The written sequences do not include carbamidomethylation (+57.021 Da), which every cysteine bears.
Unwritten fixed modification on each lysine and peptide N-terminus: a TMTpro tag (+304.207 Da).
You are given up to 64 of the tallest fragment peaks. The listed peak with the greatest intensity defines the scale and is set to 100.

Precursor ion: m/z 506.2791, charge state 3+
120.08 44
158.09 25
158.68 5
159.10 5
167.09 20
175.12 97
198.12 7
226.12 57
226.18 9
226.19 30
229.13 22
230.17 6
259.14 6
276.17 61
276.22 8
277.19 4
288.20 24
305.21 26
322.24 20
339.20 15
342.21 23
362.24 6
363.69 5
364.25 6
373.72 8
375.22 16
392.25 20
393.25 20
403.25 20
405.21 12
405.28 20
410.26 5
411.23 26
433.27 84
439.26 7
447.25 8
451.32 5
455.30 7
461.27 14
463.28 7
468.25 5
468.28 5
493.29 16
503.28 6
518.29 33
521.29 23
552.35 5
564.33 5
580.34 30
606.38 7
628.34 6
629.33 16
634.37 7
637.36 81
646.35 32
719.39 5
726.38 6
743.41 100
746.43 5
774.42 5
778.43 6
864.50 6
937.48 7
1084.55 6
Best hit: QFGHPQIETR [0.99]
Modifications: only the fixed ones; Chemical formula: C61[13C]7H106N18[15N]2O19; Matched intensity: 65%; Bonds covered: 9 of 9; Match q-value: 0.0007; Residues whose order the peaks leave open: none
Fragment ions:
120.08 44 imm(F)
158.09 25 y1-17
158.68 5 unassigned
159.10 5 unassigned
167.09 20 unassigned
175.12 97 y1
198.12 7 int(PQ-28)
226.12 57 int(PQ)
226.18 9 unassigned
226.19 30 unassigned
229.13 22 unassigned
230.17 6 unassigned
259.14 6 y2-17
276.17 61 y2
276.22 8 unassigned
277.19 4 unassigned
288.20 24 unassigned
305.21 26 tag ion
322.24 20 unassigned
339.20 15 int(PQI)
342.21 23 unassigned
362.24 6 unassigned
363.69 5 y6-17^2
364.25 6 unassigned
373.72 8 unassigned
375.22 16 unassigned
392.25 20 unassigned
393.25 20 unassigned
403.25 20 unassigned
405.21 12 y3
405.28 20 a1
410.26 5 unassigned
411.23 26 unassigned
433.27 84 b1
439.26 7 unassigned
447.25 8 unassigned
451.32 5 unassigned
455.30 7 unassigned
461.27 14 unassigned
463.28 7 unassigned
468.25 5 int(PQIE)
468.28 5 unassigned
493.29 16 unassigned
503.28 6 unassigned
518.29 33 y4
521.29 23 unassigned
552.35 5 a2
564.33 5 unassigned
580.34 30 b2
606.38 7 unassigned
628.34 6 y5-18
629.33 16 y5-17
634.37 7 unassigned
637.36 81 b3
646.35 32 y5
719.39 5 unassigned
726.38 6 y6-17
743.41 100 y6
746.43 5 a4
774.42 5 b4
778.43 6 unassigned
864.50 6 unassigned
937.48 7 y8
1084.55 6 y9

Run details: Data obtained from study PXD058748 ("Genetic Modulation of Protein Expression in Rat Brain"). Organism: Rattus norvegicus. The sample: material: whole brain. Digestion protease: trypsin. Note that the data were acquired on Orbitrap Fusion with HCD fragmentation.